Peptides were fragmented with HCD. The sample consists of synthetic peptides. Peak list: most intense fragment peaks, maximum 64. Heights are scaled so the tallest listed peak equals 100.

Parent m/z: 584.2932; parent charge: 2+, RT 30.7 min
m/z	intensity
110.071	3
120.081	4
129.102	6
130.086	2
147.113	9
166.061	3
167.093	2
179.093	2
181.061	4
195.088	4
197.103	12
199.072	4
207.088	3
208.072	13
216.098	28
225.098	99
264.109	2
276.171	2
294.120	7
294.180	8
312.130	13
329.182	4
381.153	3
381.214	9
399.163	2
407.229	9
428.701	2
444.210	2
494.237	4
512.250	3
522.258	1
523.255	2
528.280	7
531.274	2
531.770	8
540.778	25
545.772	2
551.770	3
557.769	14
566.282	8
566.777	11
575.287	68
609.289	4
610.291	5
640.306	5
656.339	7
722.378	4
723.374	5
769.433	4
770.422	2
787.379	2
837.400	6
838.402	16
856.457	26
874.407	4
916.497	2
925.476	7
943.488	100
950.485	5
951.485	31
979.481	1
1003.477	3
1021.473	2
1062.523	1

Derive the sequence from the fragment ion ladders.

Since the precursor at m/z 584.2932 has charge 2+, its neutral mass is 1166.572 Da.

From the C-terminus, the y series, with water plus one proton (19.018) as its origin:
y1 147.113: +128.095 = K
y2 294.180: +147.067 = F
y3 381.214: +87.034 = S
y4 528.280: +147.066 = F
y5 656.339: +128.059 = Q
y7 856.457: +200.118 = a gap that may be L/I + S, or T + V (this step gives no order)
y8 943.488: +87.031 = S
The whole peptide (MH+) lies 224.09 above the last y ion, matching a gap that may be H + S (this step gives no order)

b series read N-terminus first; origin at a proton (1.007):
b2 225.098: +224.091 = a gap that may be H + S (this step gives no order)
b3 312.130: +87.032 = S
b4 399.163: +87.033 = S
b5 512.250: +113.087 = L/I
b6 640.306: +128.056 = Q
b7 787.379: +147.073 = F
b8 874.407: +87.028 = S
b9 1021.473: +147.066 = F
(MH+ - H2O) less the final b ion: 128.10 = K

What the steps support is [gap 224.091]SSLQFSFK; they leave the rest open. Each L may be isoleucine.

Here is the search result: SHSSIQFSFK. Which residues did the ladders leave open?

224.091: SH, 224.091 by calculation
Whole peptide: calculated 1166.572 Da, measured 1166.572.

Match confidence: 99%
Peak labels: [(147.113, "y1"), (294.180, "y2"), (381.214, "y3"), (528.280, "y4"), (656.339, "y5"), (856.457, "y7"), (943.488, "y8"), (540.778, "y9^2"), (225.098, "b2"), (312.130, "b3"), (399.163, "b4"), (512.250, "b5"), (640.306, "b6"), (787.379, "b7"), (874.407, "b8"), (1021.473, "b9"), (129.102, "y1-H2O"), (130.086, "y1-NH3"), (276.171, "y2-H2O"), (925.476, "y8-H2O"), (531.770, "y9-H2O^2"), (207.088, "b2-H2O"), (294.120, "b3-H2O"), (381.153, "b4-H2O"), (494.237, "b5-H2O"), (428.701, "b8-H2O^2"), (197.103, "a2"), (575.287, "prec-H2O^2"), (110.071, "imm H"), (120.081, "imm F")]
Looks chimeric with: SQLDISDPYK [z=2] - b2 216.098, b3 329.182, y3 407.229, b4 444.210, y4 522.258, y5 609.289, y7 837.400, y8 950.485